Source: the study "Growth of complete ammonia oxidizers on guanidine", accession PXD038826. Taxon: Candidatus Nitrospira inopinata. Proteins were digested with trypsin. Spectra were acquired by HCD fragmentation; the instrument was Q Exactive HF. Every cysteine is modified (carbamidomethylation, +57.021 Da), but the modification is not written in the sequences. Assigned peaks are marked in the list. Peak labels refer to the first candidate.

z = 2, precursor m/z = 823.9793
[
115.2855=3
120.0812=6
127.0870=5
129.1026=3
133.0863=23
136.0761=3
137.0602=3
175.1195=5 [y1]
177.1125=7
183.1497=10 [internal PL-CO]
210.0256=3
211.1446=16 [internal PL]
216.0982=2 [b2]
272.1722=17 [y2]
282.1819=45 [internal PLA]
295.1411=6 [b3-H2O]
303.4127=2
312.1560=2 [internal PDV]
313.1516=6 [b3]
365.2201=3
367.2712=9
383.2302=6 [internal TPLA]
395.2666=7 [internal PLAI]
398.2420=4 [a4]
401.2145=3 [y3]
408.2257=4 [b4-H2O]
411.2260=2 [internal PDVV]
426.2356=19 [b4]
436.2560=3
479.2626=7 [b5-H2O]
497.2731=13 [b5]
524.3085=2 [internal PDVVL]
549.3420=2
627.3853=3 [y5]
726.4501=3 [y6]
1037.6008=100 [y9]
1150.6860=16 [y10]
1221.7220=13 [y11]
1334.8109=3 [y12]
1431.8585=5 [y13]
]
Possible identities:
- (carb)-ATPLAIPDVVLLEPR	fairly high
Calculated mass: 1645.9403 Da; Mass error: +2.3 ppm; Protein: dTDP-4-dehydrorhamnose 3,5-epimerase (rmlC, A0A0S4L240); Location: 3-17; Species: Candidatus Nitrospira; Neutral mass: 1645.944 Da